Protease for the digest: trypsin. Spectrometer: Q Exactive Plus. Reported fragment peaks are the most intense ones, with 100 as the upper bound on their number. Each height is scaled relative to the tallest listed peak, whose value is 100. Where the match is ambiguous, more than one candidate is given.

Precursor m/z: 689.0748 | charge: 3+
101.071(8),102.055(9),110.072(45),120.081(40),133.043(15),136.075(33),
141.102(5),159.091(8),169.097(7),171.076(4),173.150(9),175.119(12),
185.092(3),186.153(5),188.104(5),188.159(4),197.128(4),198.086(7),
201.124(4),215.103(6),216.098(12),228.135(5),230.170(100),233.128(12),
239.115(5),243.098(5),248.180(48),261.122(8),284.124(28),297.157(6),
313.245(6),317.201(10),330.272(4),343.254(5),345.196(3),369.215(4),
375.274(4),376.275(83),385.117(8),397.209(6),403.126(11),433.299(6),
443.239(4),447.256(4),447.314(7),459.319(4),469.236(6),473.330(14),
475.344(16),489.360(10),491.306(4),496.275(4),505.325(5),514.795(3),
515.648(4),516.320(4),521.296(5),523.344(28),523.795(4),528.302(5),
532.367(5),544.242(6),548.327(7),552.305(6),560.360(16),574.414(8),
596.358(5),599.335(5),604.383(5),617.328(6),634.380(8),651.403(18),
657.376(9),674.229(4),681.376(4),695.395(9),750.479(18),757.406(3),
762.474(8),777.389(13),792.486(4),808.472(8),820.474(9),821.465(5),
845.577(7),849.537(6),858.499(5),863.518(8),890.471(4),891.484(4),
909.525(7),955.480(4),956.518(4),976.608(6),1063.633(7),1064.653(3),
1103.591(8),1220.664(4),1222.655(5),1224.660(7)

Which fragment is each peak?
101.071 = immonium Q, 120.081 = immonium F, 136.075 = immonium Y, 185.092 = b2-H2O, 230.170 = tag ion, 284.124 = int PAD, 376.275 = y1, 397.209 = int PADI, 496.275 = int PADIV, 523.344 = y2, 532.367 = a3, 544.242 = int PYPAD, 552.305 = b8++, 560.360 = b3, 634.380 = y3-NH3, 651.403 = y3, 750.479 = y4, 792.486 = a5, 820.474 = b5, 849.537 = y5, 1103.591 = b8

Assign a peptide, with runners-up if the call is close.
{"TTK(+229.16)PYPADIVVQFK(+229.16)": "99%"}

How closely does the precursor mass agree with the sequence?
The m/z calculates to 689.0748, so the error is 0.0 ppm.

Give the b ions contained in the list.
b3, b5 and b8.

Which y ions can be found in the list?
y1, y2, y3, y4 and y5.